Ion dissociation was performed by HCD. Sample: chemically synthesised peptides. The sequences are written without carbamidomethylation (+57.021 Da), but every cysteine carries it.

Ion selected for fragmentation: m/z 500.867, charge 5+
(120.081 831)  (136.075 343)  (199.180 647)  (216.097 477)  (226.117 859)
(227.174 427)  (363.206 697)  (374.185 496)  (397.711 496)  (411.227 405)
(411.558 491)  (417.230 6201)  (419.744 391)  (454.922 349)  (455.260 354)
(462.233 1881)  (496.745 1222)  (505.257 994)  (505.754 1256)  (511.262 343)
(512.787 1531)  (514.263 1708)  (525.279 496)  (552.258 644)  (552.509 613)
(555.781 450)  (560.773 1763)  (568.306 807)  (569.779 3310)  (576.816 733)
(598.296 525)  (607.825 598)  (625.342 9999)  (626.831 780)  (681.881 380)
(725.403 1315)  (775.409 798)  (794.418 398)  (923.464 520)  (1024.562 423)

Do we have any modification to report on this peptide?
No modification to report.

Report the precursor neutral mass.
2499.299 Da, i.e. (m/z − 1.00728) × 5.

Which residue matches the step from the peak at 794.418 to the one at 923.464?
With a residue mass of 129.043, glutamate (E) matches the gap of 129.046.

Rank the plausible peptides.
PYHISPVESQLPQWLPTHSKR
Confidence: 0.99
Other contenders: -

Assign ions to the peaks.
725.403 = y6, 363.206 = y6++, 419.744 = y7++ +L, 1024.562 = y8 +W, 512.787 = y8++, 576.816 = y9++ +Q, 625.342 = y10++ +P, 417.230 = y10+++, 681.881 = y11++ +L, 454.922 = y11+++, 511.262 = b4, 598.296 = b5 +S, 794.418 = b7 +PV, 397.711 = b7++, 923.464 = b8 +E, 462.233 = b8++, 505.754 = b9++ +S, 569.779 = b10++ +Q, 568.306 = y9-NH3++, 496.745 = b9-H2O++, 560.773 = b10-H2O++, 216.097 = internal SQ, 226.117 = internal PQ, 525.279 = internal LPQW, 136.075 = immonium Y, 455.260 = y11+++ iso1